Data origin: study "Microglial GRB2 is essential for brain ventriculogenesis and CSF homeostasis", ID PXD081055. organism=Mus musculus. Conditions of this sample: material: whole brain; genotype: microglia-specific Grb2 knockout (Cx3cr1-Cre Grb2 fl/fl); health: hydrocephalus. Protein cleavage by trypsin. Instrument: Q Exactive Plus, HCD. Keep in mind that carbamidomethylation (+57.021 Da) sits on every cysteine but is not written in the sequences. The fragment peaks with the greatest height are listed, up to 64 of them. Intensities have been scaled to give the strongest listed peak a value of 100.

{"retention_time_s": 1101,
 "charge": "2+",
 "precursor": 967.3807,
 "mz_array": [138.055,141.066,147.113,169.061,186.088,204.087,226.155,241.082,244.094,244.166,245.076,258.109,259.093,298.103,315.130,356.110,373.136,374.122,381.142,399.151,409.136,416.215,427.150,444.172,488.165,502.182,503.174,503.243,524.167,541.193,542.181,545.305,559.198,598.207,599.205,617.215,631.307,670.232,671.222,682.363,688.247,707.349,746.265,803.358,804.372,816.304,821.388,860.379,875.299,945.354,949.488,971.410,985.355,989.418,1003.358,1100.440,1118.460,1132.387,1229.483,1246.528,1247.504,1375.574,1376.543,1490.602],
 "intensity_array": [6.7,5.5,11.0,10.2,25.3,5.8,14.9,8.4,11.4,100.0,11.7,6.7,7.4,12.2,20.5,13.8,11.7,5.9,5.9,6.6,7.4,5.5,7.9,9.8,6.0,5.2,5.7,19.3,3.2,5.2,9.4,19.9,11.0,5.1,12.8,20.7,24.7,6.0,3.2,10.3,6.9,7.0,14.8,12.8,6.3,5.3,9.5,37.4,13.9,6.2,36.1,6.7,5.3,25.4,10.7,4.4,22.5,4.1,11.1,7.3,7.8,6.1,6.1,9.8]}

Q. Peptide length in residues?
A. 19 residues in total.

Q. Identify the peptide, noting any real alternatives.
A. {"ANEEDEQEEGGDGASGDPK": 0.99}

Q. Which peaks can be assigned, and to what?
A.
147.113	y1
244.166	y2
416.215	y4
503.243	y5
631.307	y7
803.358	y9
860.379	y10
989.418	y11
1118.460	y12
1246.528	y13
1375.574	y14
1490.602	y15
186.088	b2
315.130	b3
444.172	b4
559.198	b5
688.247	b6
816.304	b7
945.354	b8
226.155	y2-H2O
971.410	y11-H2O
1100.440	y12-H2O
1229.483	y13-NH3
169.061	b2-NH3
298.103	b3-NH3
427.150	b4-NH3
541.193	b5-H2O
542.181	b5-NH3
670.232	b6-H2O
671.222	b6-NH3
241.082	internal-EE-H2O
244.094	internal-NE
245.076	internal-ED
258.109	internal-EQ
259.093	internal-EE
356.110	internal-EED-H2O
373.136	internal-NEE
374.122	internal-EED
488.165	internal-NEED
502.182	internal-EDEQ